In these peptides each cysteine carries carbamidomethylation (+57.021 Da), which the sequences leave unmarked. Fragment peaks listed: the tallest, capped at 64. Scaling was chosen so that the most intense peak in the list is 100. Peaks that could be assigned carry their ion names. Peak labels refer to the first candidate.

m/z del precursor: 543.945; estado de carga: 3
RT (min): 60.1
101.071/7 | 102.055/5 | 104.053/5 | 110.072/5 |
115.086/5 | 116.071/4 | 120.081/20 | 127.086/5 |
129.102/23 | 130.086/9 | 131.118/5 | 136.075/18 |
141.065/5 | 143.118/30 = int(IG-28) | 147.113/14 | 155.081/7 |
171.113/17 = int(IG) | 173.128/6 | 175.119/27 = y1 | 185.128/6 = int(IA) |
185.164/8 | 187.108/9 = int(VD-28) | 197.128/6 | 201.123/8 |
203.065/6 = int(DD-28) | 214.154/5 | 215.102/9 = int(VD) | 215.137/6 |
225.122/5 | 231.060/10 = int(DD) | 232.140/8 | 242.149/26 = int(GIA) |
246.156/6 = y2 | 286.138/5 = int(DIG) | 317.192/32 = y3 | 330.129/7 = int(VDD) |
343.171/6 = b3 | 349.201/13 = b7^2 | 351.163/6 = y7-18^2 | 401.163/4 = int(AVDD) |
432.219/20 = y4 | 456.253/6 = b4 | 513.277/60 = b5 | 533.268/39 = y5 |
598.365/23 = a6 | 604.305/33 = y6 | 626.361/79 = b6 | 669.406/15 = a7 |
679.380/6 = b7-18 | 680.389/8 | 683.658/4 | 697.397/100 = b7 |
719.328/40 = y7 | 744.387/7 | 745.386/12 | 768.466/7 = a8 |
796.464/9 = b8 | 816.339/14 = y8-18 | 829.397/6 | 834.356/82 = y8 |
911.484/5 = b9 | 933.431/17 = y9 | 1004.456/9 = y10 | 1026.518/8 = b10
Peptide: RADIGIAVDDATDAAR
Confidence in the match: 99%
Modified residues: none
Calculated mass: 1628.8118 Da
Cleavages seen: 13 of 15
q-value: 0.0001
Measured neutral mass: 1628.813 Da
Order not shown by the fragments: R1-D3

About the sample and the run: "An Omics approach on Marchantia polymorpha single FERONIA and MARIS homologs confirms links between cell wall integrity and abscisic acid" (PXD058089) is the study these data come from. The sample under study is from Marchantia polymorpha. The sample: run type: fraction series; material: thallus with rhizoids; pooled conditions: Tak-1, Tak-2, Mpfer-1, Mpmri-1; extract: strong cation exchange fractionation; fraction: SCX fraction 7. The sample was digested using trypsin. Instrument and fragmentation method: Q Exactive Plus, HCD.